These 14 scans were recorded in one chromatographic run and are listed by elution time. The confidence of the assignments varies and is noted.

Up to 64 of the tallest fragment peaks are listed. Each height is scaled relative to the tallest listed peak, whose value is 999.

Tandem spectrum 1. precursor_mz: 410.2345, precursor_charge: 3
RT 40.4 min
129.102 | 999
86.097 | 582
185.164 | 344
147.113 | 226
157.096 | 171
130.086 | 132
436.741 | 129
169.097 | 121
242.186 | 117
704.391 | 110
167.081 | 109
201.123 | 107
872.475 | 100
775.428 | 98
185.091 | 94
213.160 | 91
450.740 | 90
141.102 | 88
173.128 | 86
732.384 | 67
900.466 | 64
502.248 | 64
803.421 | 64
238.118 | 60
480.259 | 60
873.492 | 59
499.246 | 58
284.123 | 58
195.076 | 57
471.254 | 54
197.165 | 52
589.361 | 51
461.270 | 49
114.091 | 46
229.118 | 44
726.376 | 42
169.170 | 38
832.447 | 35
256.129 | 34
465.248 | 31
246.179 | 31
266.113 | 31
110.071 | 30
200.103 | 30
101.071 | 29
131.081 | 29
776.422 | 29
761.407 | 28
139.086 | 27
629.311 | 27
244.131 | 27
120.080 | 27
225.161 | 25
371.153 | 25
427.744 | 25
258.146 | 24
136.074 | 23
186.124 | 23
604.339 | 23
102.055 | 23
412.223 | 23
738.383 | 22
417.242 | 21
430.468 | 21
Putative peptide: [Carbamidomethyl]-VLSPADKTNVK (favoured, 75%)
Annotated peaks:
imm(L/I): 86.10
a1: 129.10
y1-NH3: 130.09
PA-CO internal: 141.10
y1: 147.11
b1: 157.10
SP-H2O internal: 167.08
PA internal: 169.10
LS-CO internal: 173.13
SP internal: 185.09
LS internal: 201.12
SPA-H2O internal: 238.12
a2: 242.19
y2: 246.18
SPA internal: 256.13
PAD internal: 284.12
SPAD internal: 371.15
y8-H2O²⁺: 427.74
y8²⁺: 436.74
y4: 461.27
y9-H2O²⁺: 471.25
y9²⁺: 480.26
y5: 589.36
y6: 704.39
y7: 775.43
y8: 872.48

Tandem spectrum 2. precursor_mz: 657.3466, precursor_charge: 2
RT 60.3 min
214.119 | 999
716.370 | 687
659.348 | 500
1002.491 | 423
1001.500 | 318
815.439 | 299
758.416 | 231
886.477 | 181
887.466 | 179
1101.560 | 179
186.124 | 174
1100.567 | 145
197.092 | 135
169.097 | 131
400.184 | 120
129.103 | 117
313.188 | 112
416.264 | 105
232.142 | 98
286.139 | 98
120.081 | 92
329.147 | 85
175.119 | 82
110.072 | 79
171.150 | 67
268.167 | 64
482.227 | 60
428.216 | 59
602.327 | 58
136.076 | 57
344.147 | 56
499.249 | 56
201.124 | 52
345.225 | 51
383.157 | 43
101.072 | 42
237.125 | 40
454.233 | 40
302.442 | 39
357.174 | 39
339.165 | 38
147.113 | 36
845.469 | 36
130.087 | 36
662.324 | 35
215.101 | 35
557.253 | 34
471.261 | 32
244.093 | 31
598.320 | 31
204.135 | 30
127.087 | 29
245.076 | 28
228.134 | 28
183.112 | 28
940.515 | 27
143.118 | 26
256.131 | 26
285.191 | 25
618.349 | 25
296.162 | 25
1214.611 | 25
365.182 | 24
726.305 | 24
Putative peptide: VNVDAVGGE[Carbamidomethyl]ALGR (probable, 90%)
Annotated peaks:
y1: 175.12
a2: 186.12
b2-NH3: 197.09
b2: 214.12
VD internal: 215.10
AVG internal: 228.13
y2: 232.14
GE[Carbamidomethyl] internal: 244.09
a3: 285.19
VDA internal: 286.14
b3-NH3: 296.16
b3: 313.19
NVD internal: 329.15
y3: 345.23
NVDA internal: 400.18
y4: 416.26
b4: 428.22
a5: 471.26
b5-NH3: 482.23
b5: 499.25
b6: 598.32
y5: 602.33
y6: 659.35
y7: 716.37
y8: 815.44
y9: 886.48
y10: 1001.50
y11: 1100.57
y12: 1214.61

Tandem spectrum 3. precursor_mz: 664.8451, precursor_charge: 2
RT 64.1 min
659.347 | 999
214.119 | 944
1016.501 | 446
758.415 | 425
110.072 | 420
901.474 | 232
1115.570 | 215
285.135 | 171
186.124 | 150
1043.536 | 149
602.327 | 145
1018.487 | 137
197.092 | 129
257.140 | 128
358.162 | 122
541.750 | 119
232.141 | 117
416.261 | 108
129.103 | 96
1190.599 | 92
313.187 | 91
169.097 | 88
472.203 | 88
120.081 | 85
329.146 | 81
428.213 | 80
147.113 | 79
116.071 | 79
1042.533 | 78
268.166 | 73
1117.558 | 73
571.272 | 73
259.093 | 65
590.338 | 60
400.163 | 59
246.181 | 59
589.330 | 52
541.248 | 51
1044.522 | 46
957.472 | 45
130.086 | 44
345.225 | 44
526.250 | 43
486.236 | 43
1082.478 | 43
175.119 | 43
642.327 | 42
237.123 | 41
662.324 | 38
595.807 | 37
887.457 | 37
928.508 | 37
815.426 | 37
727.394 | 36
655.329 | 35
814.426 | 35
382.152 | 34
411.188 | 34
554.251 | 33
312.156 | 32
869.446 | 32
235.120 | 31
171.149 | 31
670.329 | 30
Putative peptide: VNVDE[Methyl]VGGEALGR (probable, 90%)
Annotated peaks:
y1: 175.12
a2: 186.12
b2-NH3: 197.09
b2: 214.12
y2: 232.14
DE[Methyl] internal: 259.09
b3: 313.19
NVD internal: 329.15
y3: 345.23
VDE[Methyl] internal: 358.16
b4-NH3: 411.19
y4: 416.26
b4: 428.21
NVDE[Methyl] internal: 472.20
b5-NH3: 554.25
b5: 571.27
y6: 602.33
y7-NH3: 642.33
y7: 659.35
y8: 758.42
y9: 901.47
y10: 1016.50
y11: 1115.57

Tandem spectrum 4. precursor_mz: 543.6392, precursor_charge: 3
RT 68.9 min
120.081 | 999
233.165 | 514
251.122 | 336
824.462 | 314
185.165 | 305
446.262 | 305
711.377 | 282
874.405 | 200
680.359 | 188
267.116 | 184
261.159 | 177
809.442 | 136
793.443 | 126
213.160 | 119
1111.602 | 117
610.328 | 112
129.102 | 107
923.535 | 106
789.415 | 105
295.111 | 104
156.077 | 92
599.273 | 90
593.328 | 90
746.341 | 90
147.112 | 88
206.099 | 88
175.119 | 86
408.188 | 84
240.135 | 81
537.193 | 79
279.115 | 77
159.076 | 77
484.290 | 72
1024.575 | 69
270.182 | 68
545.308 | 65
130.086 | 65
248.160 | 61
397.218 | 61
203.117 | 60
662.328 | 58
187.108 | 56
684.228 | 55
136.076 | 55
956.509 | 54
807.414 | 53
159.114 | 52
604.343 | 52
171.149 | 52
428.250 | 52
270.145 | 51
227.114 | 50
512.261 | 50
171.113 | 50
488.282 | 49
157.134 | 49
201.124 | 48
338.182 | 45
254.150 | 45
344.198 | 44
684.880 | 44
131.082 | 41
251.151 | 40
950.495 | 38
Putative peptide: FLASVSTVLTSK[Carbamidomethyl]YR (favoured, 75%)
Annotated peaks:
imm(F): 120.08
imm(Y): 136.08
y1: 175.12
a2: 233.17
b2: 261.16
y2: 338.18
y4: 610.33
y12²⁺: 684.88
y5: 711.38
y6: 824.46
y7: 923.54
y8: 1024.58
y9: 1111.60

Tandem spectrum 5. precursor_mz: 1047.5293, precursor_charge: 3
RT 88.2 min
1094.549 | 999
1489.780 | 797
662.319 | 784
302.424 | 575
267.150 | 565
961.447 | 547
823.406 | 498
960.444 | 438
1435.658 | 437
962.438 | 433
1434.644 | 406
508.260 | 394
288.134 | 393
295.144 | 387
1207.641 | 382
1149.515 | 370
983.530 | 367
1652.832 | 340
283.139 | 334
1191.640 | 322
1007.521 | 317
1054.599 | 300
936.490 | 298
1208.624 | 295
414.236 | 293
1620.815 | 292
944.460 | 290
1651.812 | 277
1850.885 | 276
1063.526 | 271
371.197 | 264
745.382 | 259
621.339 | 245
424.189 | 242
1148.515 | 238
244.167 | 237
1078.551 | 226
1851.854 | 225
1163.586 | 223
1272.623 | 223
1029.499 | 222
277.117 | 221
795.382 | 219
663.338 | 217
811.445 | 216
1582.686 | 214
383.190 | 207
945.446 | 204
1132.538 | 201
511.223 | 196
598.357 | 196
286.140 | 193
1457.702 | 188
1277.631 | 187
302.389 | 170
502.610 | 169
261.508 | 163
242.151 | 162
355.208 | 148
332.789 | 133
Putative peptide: KVADALTNAVAHVDDMPNALSALSDLH[Oxidation]AHK (uncertain, 55%); alternatively KVADALTNAVAHVDDMPNALSALSDLHAH[Oxidation]K (outside chance, 15%)
Same sequence; the site is what is uncertain.
Annotated peaks (first sequence):
AVA internal: 242.15
y2-NH3: 267.15
PNA internal: 283.14
VAD internal: 286.14
y3: 355.21
b4: 414.24
y4: 508.26
b6: 598.36
y5: 621.34
y14²⁺: 745.38
y7: 823.41
y8: 936.49
y9: 1007.52
b11: 1054.60
y10: 1094.55
b12: 1191.64
y11: 1207.64
y14: 1489.78
y15: 1620.82
b16: 1651.81
y17: 1850.89

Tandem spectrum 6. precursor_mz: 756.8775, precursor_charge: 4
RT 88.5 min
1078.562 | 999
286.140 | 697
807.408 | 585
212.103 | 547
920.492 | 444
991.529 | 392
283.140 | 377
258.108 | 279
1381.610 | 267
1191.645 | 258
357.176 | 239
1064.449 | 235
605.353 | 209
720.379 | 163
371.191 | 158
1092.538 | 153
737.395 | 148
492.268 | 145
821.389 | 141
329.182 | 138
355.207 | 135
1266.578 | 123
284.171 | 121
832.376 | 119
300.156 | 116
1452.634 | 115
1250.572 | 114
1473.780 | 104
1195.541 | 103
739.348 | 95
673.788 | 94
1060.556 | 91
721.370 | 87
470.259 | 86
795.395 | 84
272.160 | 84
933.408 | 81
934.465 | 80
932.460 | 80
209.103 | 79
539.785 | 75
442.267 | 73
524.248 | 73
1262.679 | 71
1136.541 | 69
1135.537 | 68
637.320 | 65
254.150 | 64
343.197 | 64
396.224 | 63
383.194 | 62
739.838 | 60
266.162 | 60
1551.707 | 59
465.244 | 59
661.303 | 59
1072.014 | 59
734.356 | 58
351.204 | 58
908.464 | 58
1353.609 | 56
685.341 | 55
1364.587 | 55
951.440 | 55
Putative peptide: no peptide assigned

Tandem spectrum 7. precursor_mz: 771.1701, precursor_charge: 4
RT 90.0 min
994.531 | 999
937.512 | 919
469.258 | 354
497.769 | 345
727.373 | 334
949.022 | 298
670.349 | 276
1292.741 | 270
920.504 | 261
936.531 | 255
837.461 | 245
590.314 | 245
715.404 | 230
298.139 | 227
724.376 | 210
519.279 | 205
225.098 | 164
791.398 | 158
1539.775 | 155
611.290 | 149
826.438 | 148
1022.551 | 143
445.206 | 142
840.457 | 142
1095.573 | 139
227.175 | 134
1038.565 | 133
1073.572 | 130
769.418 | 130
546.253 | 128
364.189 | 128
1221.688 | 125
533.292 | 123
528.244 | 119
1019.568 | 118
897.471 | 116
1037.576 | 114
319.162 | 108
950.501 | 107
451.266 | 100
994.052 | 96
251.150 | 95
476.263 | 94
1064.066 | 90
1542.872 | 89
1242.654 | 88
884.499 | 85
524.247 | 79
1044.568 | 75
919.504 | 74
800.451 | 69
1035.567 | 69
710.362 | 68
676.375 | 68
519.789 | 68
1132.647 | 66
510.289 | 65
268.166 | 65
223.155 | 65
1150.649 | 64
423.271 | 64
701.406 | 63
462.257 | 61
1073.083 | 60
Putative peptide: LLSHC[Carbamidomethyl]LLVTLAAHLPAEFTPAVHASLD[Carbamidomethyl]K (uncertain, 50%); alternatively LLSHC[Carbamidomethyl]LLVTLAAHLPAEFTPAVH[Carbamidomethyl]ASLDK (outside chance, 15%); alternatively LLSHC[Carbamidomethyl]LLVTLAAHLPAEFTPAVHASLDK[Carbamidomethyl] (outside chance, 10%)
Same sequence; the site is what is uncertain.
Annotated peaks (first sequence):
HL-CO internal: 223.16
SH internal: 225.10
b2: 227.18
HL internal: 251.15
PAV internal: 268.17
PAE internal: 298.14
y2: 319.16
y6²⁺: 364.19
a4: 423.27
PAEF internal: 445.21
b4: 451.27
PAVHA internal: 476.26
y9²⁺: 497.77
b9-H2O²⁺: 510.29
y4: 519.28
PAEFT internal: 546.25
y5: 590.31
b5: 611.29
b13²⁺: 715.40
b6: 724.38
y6: 727.37
y7: 826.44
b7: 837.46
y8: 897.47
b17²⁺: 920.50
b8: 936.53
b18²⁺: 994.05
y9: 994.53
b9-H2O: 1019.57
b19-H2O²⁺: 1035.57
b9: 1037.58
b19²⁺: 1044.57
y20²⁺: 1073.57
y10: 1095.57
b10-H2O: 1132.65
b10: 1150.65
b11: 1221.69
y11: 1242.65
b12: 1292.74
y14: 1539.78
b14: 1542.87

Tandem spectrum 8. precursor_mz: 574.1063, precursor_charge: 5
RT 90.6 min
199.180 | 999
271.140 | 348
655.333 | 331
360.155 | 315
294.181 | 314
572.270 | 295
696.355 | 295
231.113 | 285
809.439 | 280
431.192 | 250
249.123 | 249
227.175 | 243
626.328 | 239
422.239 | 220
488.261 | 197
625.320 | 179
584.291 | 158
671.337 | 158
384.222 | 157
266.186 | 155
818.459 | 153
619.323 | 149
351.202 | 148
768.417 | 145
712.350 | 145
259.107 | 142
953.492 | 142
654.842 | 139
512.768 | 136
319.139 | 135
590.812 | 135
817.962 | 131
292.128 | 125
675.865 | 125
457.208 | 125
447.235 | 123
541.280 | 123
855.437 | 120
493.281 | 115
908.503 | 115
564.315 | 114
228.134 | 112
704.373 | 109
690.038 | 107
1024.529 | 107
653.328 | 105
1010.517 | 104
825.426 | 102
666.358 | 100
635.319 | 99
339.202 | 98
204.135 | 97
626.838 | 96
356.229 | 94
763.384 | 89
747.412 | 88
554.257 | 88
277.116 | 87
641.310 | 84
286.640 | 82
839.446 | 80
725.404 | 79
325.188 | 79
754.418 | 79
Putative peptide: EFTPPVQAAYQK[Carbamidomethyl]VVAGVANALAHKYH (favoured, 70%)
Annotated peaks:
VAG internal: 228.13
a2: 249.12
b2-H2O: 259.11
QAA internal: 271.14
b2: 277.12
PPV internal: 294.18
y2: 319.14
PVQ internal: 325.19
b3-H2O: 360.16
PPVQ internal: 422.24
y3: 447.24
b4-H2O: 457.21
y9²⁺: 512.77
b5-H2O: 554.26
PPVQAA internal: 564.32
b5: 572.27
y4: 584.29
y11²⁺: 590.81
y12²⁺: 626.33
b6-H2O: 653.33
y5: 655.33
y18³⁺: 666.36
b6: 671.34
y13²⁺: 675.87
y19³⁺: 690.04
y14²⁺: 725.40
y6: 768.42
y15-NH3²⁺: 809.44
y15²⁺: 817.96
y15²⁺ iso1: 818.46
y7: 839.45
y8: 953.49
y9: 1024.53

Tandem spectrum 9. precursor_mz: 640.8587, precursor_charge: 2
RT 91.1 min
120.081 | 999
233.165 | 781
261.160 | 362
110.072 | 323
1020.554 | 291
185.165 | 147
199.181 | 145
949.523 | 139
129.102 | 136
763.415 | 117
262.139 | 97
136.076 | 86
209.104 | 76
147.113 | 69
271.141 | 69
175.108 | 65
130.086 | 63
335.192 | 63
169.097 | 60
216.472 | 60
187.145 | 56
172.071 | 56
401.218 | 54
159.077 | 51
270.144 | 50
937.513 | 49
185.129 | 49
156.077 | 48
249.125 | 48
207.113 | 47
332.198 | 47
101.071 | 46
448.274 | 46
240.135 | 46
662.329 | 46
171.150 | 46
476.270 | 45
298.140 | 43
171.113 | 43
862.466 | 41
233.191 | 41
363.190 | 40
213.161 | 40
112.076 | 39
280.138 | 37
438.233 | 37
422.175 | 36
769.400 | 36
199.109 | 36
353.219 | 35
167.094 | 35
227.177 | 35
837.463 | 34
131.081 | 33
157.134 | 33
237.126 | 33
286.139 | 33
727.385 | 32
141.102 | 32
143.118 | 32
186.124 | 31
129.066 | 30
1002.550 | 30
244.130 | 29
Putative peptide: FLASVSTVLTS[Formyl]K (probable, 85%)
Annotated peaks:
imm(F): 120.08
y1-H2O: 129.10
y1-NH3: 130.09
AS-CO internal: 131.08
y1: 147.11
LA-CO internal: 157.13
AS internal: 159.08
LA internal: 185.13
VL-CO internal: 185.17
VL internal: 213.16
a2: 233.17
y2-H2O: 244.13
b2: 261.16
y2: 262.14
b3: 332.20
y3: 363.19
b4-H2O: 401.22
y4: 476.27
y7: 763.42
y9: 949.52
y10-H2O: 1002.55
y10: 1020.55

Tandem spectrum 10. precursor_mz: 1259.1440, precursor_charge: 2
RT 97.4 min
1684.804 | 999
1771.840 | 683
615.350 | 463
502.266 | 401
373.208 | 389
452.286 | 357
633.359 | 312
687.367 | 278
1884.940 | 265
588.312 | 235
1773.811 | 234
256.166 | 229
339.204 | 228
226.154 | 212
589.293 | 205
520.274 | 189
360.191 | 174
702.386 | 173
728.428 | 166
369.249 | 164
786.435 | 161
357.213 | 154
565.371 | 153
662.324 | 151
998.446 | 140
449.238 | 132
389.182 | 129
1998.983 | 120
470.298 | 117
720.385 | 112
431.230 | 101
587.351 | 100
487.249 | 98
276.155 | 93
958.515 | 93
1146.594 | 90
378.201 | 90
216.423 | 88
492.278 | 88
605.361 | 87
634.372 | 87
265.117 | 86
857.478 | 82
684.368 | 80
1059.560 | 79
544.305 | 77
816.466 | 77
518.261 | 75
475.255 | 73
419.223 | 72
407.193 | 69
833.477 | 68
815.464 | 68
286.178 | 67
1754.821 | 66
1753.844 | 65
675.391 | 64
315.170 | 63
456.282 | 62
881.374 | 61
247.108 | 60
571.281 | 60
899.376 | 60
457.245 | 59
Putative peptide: YTIAALLSPYS[Formyl]YSTTAVVTNPKE (favoured, 80%)
Annotated peaks:
PK internal: 226.15
b2-H2O: 247.11
IAA internal: 256.17
b2: 265.12
y2: 276.16
TIA internal: 286.18
TIAA internal: 357.21
b3-H2O: 360.19
IAAL internal: 369.25
y3: 373.21
b3: 378.20
b4-H2O: 431.23
b4: 449.24
y4: 487.25
a5: 492.28
b5-H2O: 502.27
b5: 520.27
a6: 605.36
b6-H2O: 615.35
b6: 633.36
y6: 687.37
b7-H2O: 728.43
y7: 786.44
b8-H2O: 815.46
b8: 833.48
y8: 857.48
y9: 958.52
y10: 1059.56
y11: 1146.59
y15: 1684.80
y16-H2O: 1753.84
y16-NH3: 1754.82
y16: 1771.84
y17: 1884.94

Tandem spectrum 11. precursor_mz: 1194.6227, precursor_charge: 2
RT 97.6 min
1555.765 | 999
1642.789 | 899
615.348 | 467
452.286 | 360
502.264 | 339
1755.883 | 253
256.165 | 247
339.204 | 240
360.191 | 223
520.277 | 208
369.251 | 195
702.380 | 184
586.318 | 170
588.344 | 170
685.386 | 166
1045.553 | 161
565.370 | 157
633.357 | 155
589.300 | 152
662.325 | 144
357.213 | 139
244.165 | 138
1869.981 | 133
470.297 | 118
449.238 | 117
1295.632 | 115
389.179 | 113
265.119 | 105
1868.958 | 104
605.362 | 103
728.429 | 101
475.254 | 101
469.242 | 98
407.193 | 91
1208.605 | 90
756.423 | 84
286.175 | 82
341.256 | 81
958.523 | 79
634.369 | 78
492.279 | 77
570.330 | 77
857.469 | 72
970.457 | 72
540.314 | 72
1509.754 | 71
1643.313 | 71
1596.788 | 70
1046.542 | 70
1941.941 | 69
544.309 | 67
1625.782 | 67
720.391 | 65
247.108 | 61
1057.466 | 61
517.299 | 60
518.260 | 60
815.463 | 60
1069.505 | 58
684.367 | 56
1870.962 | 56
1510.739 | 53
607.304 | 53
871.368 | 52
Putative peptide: YTIAALLSPYSYSTTAVVT[Formyl]NPK (probable, 85%)
Annotated peaks:
y2: 244.17
b2-H2O: 247.11
IAA internal: 256.17
b2: 265.12
TIA internal: 286.18
TIAA internal: 357.21
b3-H2O: 360.19
IAAL internal: 369.25
b4: 449.24
y4-H2O: 469.24
a5: 492.28
b5-H2O: 502.26
b5: 520.28
y5: 586.32
a6: 605.36
b6-H2O: 615.35
b6: 633.36
y6: 685.39
b7-H2O: 728.43
y7: 756.42
b8-H2O: 815.46
y8: 857.47
y9: 958.52
y10: 1045.55
y11: 1208.61
y12: 1295.63
y14: 1555.77
y15-NH3: 1625.78
y15: 1642.79
y16: 1755.88
y17: 1868.96

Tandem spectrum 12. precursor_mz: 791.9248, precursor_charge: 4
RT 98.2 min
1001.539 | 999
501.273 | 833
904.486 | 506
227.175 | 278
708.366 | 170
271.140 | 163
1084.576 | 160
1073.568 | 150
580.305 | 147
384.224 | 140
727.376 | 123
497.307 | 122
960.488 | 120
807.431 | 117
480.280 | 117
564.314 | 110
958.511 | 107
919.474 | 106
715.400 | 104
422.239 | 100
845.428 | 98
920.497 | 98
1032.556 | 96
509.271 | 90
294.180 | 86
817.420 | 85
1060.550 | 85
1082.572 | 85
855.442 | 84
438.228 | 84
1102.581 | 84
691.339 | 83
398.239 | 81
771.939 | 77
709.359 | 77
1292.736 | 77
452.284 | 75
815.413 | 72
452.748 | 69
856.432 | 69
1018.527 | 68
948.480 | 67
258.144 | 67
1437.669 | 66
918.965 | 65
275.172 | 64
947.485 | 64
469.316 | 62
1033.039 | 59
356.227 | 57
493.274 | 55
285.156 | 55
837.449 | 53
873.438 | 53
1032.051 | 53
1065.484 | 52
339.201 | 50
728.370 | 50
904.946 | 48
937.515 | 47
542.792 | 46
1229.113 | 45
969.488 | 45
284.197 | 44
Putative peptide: LLGNVLVC[Carbamidomethyl]VLAHHFGK[Formyl]EFTPPVQAAYQK (favoured, 70%)
Annotated peaks:
b2: 227.18
y2-NH3: 258.14
GNV internal: 271.14
y2: 275.17
b3: 284.20
LGN internal: 285.16
PPV internal: 294.18
LGNV internal: 384.22
b4: 398.24
PPVQ internal: 422.24
y3: 438.23
y8²⁺: 452.75
b5-NH3: 480.28
PPVQA internal: 493.27
b5: 497.31
y9²⁺: 501.27
y4: 509.27
y10-H2O²⁺: 542.79
PPVQAA internal: 564.31
y5: 580.31
y6-NH3: 691.34
y6: 708.37
y7: 807.43
y8: 904.49
b17²⁺: 958.51
y9: 1001.54
b18²⁺: 1032.05
b18²⁺ iso1: 1032.56
b19-H2O²⁺: 1073.57
b19²⁺: 1082.57
y10-H2O: 1084.58
y10: 1102.58

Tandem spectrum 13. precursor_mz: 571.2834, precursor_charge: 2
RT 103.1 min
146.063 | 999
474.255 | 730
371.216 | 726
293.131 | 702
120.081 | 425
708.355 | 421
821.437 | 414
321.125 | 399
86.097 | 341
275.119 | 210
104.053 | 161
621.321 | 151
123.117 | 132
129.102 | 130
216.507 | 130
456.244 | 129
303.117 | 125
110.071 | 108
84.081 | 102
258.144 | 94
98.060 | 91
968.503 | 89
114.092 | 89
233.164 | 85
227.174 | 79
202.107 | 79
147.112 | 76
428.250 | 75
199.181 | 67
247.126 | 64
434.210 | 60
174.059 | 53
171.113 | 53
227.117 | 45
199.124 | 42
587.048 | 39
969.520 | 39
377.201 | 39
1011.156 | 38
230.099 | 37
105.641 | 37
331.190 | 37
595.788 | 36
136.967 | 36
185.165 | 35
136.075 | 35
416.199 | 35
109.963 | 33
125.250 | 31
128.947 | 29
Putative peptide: no reliable match

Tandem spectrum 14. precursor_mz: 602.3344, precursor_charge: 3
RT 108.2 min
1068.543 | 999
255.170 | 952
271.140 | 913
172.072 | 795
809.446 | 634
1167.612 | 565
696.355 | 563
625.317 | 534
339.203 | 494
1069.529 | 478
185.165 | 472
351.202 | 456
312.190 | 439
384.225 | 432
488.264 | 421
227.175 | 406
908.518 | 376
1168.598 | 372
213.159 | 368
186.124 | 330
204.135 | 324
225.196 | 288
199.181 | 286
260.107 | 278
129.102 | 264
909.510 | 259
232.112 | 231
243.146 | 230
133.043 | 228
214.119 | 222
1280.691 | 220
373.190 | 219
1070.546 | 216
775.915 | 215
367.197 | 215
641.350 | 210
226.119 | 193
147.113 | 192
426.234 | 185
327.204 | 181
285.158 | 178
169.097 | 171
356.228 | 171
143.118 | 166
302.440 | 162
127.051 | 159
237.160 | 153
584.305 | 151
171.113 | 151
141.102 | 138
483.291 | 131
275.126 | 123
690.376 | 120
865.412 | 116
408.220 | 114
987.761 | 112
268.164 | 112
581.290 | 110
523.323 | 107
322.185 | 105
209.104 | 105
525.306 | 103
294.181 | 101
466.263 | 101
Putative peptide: [Formyl]-LLGNVLVC[Carbamidomethyl]VLAHHFGK (favoured, 80%)
Annotated peaks:
y1-H2O: 129.10
imm(C(cam)): 133.04
LG-CO internal: 143.12
y1: 147.11
LG internal: 171.11
GN internal: 172.07
VL-CO internal: 185.17
y2-H2O: 186.12
y2: 204.14
AH internal: 209.10
VL internal: 213.16
NV internal: 214.12
a2: 227.18
VC[Carbamidomethyl]-CO internal: 232.11
b2-H2O: 237.16
b2: 255.17
VC[Carbamidomethyl] internal: 260.11
GNV internal: 271.14
HH internal: 275.13
LGN internal: 285.16
b3-H2O: 294.18
b3: 312.19
LAH internal: 322.19
NVL internal: 327.20
y3: 351.20
LVC[Carbamidomethyl] internal: 373.19
LGNV internal: 384.23
b4-H2O: 408.22
b4: 426.23
y4: 488.26
b5: 525.31
y10²⁺: 584.31
y5: 625.32
y12²⁺: 690.38
y6: 696.36
y14²⁺: 775.92
y7: 809.45
y8: 908.52
y9: 1068.54
y10: 1167.61
y11: 1280.69

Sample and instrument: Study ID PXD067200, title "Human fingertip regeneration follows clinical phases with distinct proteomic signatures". This sample is of Homo sapiens origin. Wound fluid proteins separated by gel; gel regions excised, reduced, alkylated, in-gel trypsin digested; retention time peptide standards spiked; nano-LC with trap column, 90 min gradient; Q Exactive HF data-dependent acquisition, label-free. Recorded for this sample: material: wound fluid; clinical group: fingertip amputation wound; treatment: silicone finger cap. The sample was digested using trypsin. The instrument used was Q Exactive HF.